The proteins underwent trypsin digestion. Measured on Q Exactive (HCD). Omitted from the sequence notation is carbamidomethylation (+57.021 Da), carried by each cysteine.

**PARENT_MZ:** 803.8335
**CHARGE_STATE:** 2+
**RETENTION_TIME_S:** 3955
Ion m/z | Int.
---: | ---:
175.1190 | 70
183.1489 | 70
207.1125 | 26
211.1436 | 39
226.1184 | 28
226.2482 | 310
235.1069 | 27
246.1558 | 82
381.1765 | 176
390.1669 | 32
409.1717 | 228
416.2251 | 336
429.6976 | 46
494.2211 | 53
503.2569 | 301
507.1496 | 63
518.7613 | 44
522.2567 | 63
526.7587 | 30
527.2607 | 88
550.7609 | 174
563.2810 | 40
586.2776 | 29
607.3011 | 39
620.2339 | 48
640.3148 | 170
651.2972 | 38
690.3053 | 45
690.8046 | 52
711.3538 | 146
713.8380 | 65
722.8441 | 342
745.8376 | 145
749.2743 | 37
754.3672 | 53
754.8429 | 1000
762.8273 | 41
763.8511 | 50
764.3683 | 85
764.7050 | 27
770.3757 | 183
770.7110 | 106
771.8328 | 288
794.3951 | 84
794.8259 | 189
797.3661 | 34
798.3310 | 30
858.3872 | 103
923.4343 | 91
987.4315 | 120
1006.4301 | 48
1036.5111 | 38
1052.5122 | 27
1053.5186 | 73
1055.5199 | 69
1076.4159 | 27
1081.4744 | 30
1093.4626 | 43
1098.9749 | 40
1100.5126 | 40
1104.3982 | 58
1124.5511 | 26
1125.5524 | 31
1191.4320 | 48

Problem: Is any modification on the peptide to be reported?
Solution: Yes. Mods: cyclisation to pyroglutamate on the N-terminus, phosphorylation on S3 and oxidation on M7.

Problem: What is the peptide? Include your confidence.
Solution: [Gln->pyro-Glu]-QDS[Phospho]ILEM[Oxidation]AHSPGSR
Confidence: 99%
Alternative assignments: -

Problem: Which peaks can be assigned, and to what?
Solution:
- y1 +R, 175.1190
- y4 +PGS, 416.2251
- y5 +S, 503.2569
- y6 +H, 640.3148
- y7 +A, 711.3538
- y8 +M[Oxidation], 858.3872
- y8^2, 429.6976
- y9 +E, 987.4315
- y9^2, 494.2211
- y10 +L, 1100.5126
- y10^2, 550.7609
- y11^2 +I, 607.3011
- y12^2 +S[Phospho], 690.8046
- b4, 507.1496
- b5 +L, 620.2339
- b6 +E, 749.2743
- b9 +M[Oxidation]AH, 1104.3982
- b10 +S, 1191.4320
- y8-64, 794.3951
- y9-64, 923.4343
- y10-64, 1036.5111
- y10-64^2, 518.7613
- b4-98, 409.1717
- b5-98, 522.2567
- b6-98, 651.2972
- b7-98, 798.3310
- b9-98, 1006.4301
- b10-98, 1093.4626
- a9, 1076.4159
- precursor-98^2, 754.8429
- precursor-64^2, 771.8328
- precursor-18^2, 794.8259
- LEM[Oxidation] internal, 390.1669